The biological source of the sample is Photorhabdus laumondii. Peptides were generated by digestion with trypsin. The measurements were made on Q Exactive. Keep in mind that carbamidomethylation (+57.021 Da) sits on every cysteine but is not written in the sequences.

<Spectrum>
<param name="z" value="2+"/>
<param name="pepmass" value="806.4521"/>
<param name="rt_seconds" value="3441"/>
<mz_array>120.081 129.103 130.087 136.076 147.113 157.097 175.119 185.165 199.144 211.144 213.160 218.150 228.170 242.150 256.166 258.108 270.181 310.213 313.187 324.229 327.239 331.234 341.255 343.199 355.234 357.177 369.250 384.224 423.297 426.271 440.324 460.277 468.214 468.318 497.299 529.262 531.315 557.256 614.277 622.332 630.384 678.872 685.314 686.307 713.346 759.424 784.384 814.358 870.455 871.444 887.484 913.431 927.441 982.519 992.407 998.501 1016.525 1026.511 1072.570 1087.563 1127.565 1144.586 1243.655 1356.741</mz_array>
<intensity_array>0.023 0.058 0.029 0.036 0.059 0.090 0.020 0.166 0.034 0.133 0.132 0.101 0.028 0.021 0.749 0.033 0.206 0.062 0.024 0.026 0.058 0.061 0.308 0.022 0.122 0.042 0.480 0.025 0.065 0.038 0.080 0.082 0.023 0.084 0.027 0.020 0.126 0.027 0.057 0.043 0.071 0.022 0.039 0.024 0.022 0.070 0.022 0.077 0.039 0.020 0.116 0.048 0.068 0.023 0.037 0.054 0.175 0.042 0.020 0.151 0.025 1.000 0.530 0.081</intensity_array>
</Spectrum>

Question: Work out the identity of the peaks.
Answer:
y1 +K	147.11
y2 +A	218.15
y3 +I	331.23
y4 +E	460.28
y5 +A	531.32
y6 +V	630.38
y7 +E	759.42
y8 +Q	887.48
y9 +E	1016.53
y10 +A	1087.56
y11 +G	1144.59
y12 +V	1243.66
y12²⁺	622.33
y13 +I	1356.74
y13²⁺	678.87
b2 +VG	157.10
b3 +V	256.17
b4 +I	369.25
b5 +V	468.32
b10	982.52
y1-NH3	130.09
y8-NH3	870.46
y11-NH3	1127.57
a2	129.10
a3	228.17
a4	341.26
a5	440.32
int. VI-CO	185.17
int. VI	213.16
int. EQ	258.11
int. GVI	270.18
int. QEV	357.18
y8-NH3+i	871.44

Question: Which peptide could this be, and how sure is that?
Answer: VGVIVGAEQEVAEIAK (prob. 99%)

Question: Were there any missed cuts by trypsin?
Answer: Zero missed sites.

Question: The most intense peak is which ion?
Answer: The ion y11 gives the peak at m/z 1144.586; it corresponds to the last 11 residues (GAEQEVAEIAK), charge 1+.

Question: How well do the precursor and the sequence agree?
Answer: By calculation the m/z is 806.4512, which means an error of +1.1 ppm.